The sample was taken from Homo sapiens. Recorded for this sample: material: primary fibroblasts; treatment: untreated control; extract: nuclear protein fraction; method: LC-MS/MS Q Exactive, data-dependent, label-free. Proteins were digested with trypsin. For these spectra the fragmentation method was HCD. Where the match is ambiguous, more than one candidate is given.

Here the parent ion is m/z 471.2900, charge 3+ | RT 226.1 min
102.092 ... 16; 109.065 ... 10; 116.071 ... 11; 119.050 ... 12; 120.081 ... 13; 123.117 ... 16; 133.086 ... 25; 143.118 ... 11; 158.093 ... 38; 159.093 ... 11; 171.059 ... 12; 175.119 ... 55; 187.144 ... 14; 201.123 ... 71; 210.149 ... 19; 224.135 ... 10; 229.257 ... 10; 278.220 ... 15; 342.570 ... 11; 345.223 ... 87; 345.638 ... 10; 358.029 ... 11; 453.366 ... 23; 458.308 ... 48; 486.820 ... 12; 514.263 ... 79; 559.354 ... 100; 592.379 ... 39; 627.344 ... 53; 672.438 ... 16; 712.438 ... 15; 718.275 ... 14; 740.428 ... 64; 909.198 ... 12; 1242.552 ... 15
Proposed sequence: DLERILLTLGIR (high)
Modified residues: none
Elemental formula: C63H114N18O18
Monoisotopic mass: 1410.8558 Da
Precursor error: -5.4 ppm
Observed mass: 1410.848 Da
Peak labels: 175.119: y1, 345.223: y3, 458.308: y4, 559.354: y5, 672.438: y6, 592.379: y10(2+), 514.263: b4, 627.344: b5, 740.428: b6, 158.093: y1-NH3, 201.123: a2